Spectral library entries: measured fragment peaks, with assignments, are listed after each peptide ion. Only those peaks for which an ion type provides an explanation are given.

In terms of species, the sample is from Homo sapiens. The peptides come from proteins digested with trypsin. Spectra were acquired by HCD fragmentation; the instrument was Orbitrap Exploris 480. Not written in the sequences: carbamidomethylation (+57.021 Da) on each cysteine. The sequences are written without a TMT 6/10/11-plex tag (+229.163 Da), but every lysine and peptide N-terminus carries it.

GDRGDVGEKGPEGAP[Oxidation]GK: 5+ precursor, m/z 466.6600
143.081 8 int(P[Oxidation]G-CO)
171.076 5 int(P[Oxidation]G)
199.107 6 int(PE-CO)
227.102 9 int(PE)
230.170 52 intact tag
273.676 100 y3++
284.124 7 int(GPE)
365.687 24 b5++
376.276 47 y1
402.219 7 b2
415.222 5 b6++
433.297 78 y2
443.733 7 b7++
458.259 17 b9+++
477.264 61 b10+++
508.254 9 b8++
546.344 78 y3
552.630 34 b12+++
571.637 72 b13+++
595.317 12 b14+++
713.337 10 b5-NH3
ID confidence: 90%

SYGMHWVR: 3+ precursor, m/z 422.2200
110.071 100 imm H
112.087 3 imm R-NH3
136.075 16 imm Y
158.092 6 y1-NH3
159.092 11 imm W
175.119 30 y1
230.170 34 intact tag
257.161 4 y2-NH3
258.161 8 int(WV-CO)
274.187 13 y2
286.156 3 int(WV)
296.152 3 int(HW-CO)
299.167 11 y4++
317.204 12 b1
324.147 7 int(HW)
443.235 3 y3-NH3
452.268 5 a2
460.265 43 y3
480.264 16 b2
509.292 3 a3
537.287 56 b3
580.307 4 y4-NH3
597.322 17 y4
640.331 19 a4
668.324 22 b4
ID confidence: 99%

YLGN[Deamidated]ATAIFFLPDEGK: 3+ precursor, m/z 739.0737
120.081 95 imm F
230.170 39 intact tag
376.275 25 y1
433.299 22 y2
562.342 18 y3
563.342 18 b3
677.367 17 y4
678.367 25 b4
774.418 100 y5
832.445 27 b6-H2O
833.430 20 b6-NH3
850.455 15 b6
921.491 53 b7
922.493 62 b7 M+1
1034.579 30 b8
ID confidence: 98%

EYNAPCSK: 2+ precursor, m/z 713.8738
230.170 96 intact tag
331.217 18 a1
359.214 45 b1
376.277 24 y1
494.281 13 a2
522.277 32 b2
623.333 12 y3
636.312 83 b3
679.364 29 a4
705.362 25 precursor-NH3++
707.358 47 b4
720.391 100 y4
791.429 25 y5
905.467 17 y6
1068.537 22 y7
ID confidence: 99%

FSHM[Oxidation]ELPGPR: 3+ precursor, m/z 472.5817
110.071 69 imm H
112.086 8 imm R-NH3
120.081 13 imm F
155.081 6 int(PG)
175.119 20 y1
213.628 6 y4++
230.170 38 intact tag
255.145 52 y2-NH3
272.171 18 y2
292.162 6 b3-H2O++
301.168 50 b3++
312.165 9 y3-NH3
329.191 8 y3
349.245 7 a1
374.685 23 b4++
377.239 14 b1
409.222 28 y4-NH3
426.246 100 y4
436.276 8 a2
439.206 11 b5++
464.270 50 b2
539.333 20 y5
573.333 13 a3
601.330 37 b3
668.372 22 y6
751.412 24 y7-CH4SO
ID confidence: 99%

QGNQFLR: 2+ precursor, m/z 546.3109
112.087 10 imm R-NH3
120.081 66 imm F
158.092 18 y1-NH3
172.071 4 int(GN)
175.119 88 y1
230.170 47 intact tag
271.177 13 y2-NH3
288.202 7 y2
300.131 6 int(GNQ)
330.235 13 a1
358.228 20 b1
415.250 11 b2
418.244 7 y3-NH3
435.270 8 y3
447.198 4 int(GNQF)
501.297 3 a3
529.292 44 b3
537.307 8 precursor-H2O++
537.799 15 precursor-NH3++
629.361 21 a4
640.328 6 b4-NH3
657.352 100 b4
660.351 6 y5-NH3
677.376 6 y5
734.394 37 y6
776.424 27 a5
787.395 7 b5-NH3
804.420 48 b5
ID confidence: 99%